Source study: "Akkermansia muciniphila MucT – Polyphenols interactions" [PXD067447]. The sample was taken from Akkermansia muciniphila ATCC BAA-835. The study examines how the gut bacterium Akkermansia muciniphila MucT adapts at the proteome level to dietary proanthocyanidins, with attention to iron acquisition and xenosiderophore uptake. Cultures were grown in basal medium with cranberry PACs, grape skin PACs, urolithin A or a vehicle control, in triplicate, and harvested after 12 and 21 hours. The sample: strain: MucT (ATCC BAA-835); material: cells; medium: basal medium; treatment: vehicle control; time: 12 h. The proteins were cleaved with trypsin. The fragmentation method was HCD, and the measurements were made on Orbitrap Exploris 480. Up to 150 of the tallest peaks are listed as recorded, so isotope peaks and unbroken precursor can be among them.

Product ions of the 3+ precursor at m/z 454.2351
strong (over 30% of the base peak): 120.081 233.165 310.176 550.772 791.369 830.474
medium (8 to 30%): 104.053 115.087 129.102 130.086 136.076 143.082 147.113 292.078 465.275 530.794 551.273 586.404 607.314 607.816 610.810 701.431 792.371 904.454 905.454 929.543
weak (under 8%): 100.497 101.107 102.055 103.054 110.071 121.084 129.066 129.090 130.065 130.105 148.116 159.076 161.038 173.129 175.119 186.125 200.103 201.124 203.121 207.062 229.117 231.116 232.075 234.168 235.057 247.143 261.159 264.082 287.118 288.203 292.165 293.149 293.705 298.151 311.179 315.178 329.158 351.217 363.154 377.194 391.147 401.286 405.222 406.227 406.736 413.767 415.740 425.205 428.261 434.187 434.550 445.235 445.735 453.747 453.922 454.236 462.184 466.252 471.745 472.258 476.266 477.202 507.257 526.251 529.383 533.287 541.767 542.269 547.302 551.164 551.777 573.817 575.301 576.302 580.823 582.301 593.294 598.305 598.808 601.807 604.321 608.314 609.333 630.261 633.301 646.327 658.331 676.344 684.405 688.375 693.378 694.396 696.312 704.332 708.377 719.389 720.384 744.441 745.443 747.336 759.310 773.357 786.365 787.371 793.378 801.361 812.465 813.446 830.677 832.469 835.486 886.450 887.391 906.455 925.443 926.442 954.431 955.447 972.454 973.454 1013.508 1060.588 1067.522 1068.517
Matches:
- FLSARPYTDYK, probability 99%
Monoisotopic mass: 1359.6823 Da
Explained intensity: 45%
Bonds covered: 8 of 10
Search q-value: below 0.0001
Protein: ADP-dependent (S)-NAD(P)H-hydrate dehydratase (nnrD, B2URH2)
Residues: 229-239
Protein's organism: Akkermansia muciniphila
Neutral mass: 1359.683 Da
Stretches of unproven order: A4-R5, P6-Y7
Assignments: {"120.081": "imm. F", "310.176": "y2+", "550.772": "y9++", "233.165": "a2+", "551.273": "y9++ 13C", "129.102": "y1-H2O+", "147.113": "y1+", "607.314": "y10++", "136.076": "imm. Y", "130.086": "y1-NH3+", "607.816": "y10++ 13C", "454.236": "precursor+++", "311.179": "y2+ 13C", "121.084": "imm. F 13C", "261.159": "b2+", "292.165": "y2-H2O+", "315.178": "int(SAR)", "551.777": "y9++ 13C2", "786.365": "y6+", "234.168": "a2+ 13C", "598.305": "y10-H2O++", "541.767": "y9-H2O++", "507.257": "y8++", "425.205": "y3+", "598.808": "y10-H2O++ 13C", "428.261": "int(LSAR)", "787.371": "y6+ 13C", "542.269": "y9-H2O++ 13C", "101.107": "imm. K", "526.251": "y4+", "608.314": "y10++ 13C2", "293.149": "y2-NH3+", "148.116": "y1+ 13C", "130.105": "y1-H2O+ 13C", "1013.508": "y8+", "925.443": "y7-NH3+"}
Likely co-fragmented peptide: AAGCMVEDGKILR (3+, m/z 454.90): b2+ 143.082, y1+ 175.119, b3+ 200.103, y2+ 288.203, y3+ 401.286, y4+ 529.383, y5+ 586.404, y6+ 701.431, y7+ 830.474, y8+ 929.543, y9+ 1060.588